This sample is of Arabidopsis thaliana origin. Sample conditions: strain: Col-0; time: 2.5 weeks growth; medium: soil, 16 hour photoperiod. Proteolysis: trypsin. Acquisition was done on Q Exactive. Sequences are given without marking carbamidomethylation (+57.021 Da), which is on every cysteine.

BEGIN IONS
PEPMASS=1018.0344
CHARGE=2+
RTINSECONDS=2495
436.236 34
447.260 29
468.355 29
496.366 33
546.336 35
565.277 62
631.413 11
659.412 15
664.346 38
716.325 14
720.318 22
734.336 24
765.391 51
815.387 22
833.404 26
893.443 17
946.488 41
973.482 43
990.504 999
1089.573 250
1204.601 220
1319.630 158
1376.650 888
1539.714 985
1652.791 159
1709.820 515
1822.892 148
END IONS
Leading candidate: IVIGLYGDDVPQTVENFR
Match confidence: near certain
Molecular formula: C92H143N23O29
Explained intensity: 96%
From protein: Photosynthetic NDH subunit of lumenal location 5, chloroplastic (PNSL5, Q9ASS6)
Stretches of unproven order: I1-V2, N16-R18
Fragment matches:
436.236	y3
447.260	int IGLY
565.277	y4
659.412	b6
664.346	y5
765.391	y6
893.443	y7
946.488	b9
973.482	y8-NH3
990.504	y8
1089.573	y9
1204.601	y10
1319.630	y11
1376.650	y12
1539.714	y13
1652.791	y14
1709.820	y15
1822.892	y16